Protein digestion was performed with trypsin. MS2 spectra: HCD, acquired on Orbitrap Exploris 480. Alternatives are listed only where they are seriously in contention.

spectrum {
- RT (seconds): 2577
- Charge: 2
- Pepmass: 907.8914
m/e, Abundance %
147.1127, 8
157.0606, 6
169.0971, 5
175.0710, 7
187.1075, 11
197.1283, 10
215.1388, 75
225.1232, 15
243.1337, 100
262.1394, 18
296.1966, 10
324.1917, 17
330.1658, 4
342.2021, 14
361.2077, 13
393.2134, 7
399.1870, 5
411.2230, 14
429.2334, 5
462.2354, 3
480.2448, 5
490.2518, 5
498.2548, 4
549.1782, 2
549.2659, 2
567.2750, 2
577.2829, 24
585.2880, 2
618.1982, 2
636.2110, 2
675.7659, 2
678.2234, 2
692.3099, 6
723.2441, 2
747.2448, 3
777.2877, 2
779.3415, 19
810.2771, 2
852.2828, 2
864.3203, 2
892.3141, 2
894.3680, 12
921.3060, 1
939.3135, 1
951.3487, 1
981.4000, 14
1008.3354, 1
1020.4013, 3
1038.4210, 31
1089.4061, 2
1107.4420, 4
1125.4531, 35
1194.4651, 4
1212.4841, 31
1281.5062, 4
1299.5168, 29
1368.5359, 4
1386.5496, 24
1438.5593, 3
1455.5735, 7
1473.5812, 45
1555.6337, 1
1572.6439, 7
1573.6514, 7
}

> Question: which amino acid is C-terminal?
Lysine, K.

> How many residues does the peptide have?
Residues: 18.

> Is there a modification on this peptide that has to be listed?
No, none to report.

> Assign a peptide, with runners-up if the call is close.
ELVSSSSSGSDSDSEVDK
Assignment confidence: 99%
Alternatives: nothing close

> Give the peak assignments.
m/z 147.11: y1
m/z 262.14: y2
m/z 361.21: y3
m/z 490.25: y4
m/z 577.28: y5
m/z 692.31: y6
m/z 779.34: y7
m/z 894.37: y8
m/z 981.40: y9
m/z 1038.42: y10
m/z 1125.45: y11
m/z 1212.48: y12
m/z 1299.52: y13
m/z 1386.55: y14
m/z 1473.58: y15
m/z 1572.64: y16
m/z 243.13: b2
m/z 342.20: b3
m/z 429.23: b4
m/z 1020.40: y10-18
m/z 1107.44: y11-18
m/z 1194.47: y12-18
m/z 1281.51: y13-18
m/z 1368.54: y14-18
m/z 1455.57: y15-18
m/z 1555.63: y16-17
m/z 225.12: b2-18
m/z 324.19: b3-18
m/z 411.22: b4-18
m/z 498.25: b5-18
m/z 585.29: b6-18
m/z 215.14: a2
m/z 157.06: int(SS-18)
m/z 169.10: int(VS-18)
m/z 175.07: int(SS)
m/z 187.11: int(VS)
m/z 1573.65: y16 13C

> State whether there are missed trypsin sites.
There are none.